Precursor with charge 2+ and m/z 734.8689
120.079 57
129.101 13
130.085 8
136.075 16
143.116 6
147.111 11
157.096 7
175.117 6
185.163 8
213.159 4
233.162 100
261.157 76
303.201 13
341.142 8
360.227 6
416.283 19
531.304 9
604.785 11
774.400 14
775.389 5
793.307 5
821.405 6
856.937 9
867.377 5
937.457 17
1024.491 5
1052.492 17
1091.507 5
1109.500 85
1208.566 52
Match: FLVGDYNEDIGVK
Assignment confidence: near certain, 99%
Alternative assignments: none
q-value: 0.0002; Neutral mass: 1467.723 Da; Order taken from the database: F1-L2, N7-E8, G11-V12
Peak assignments: F immonium = 120.079, y1-18 = 129.101, y1-17 = 130.085, Y immonium = 136.075, y1 = 147.111, internal VG = 157.096, internal LV-28 = 185.163, internal LV = 213.159, a2 = 233.162, b2 = 261.157, y3 = 303.201, b3 = 360.227, y4 = 416.283, y5 = 531.304, y11^2 = 604.785, y7 = 774.400, y8 = 937.457, y9 = 1052.492, y10-18 = 1091.507, y10 = 1109.500, y11 = 1208.566

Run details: The peptides come from proteins digested with trypsin. Note that the data were acquired on Orbitrap Exploris 480 with HCD fragmentation.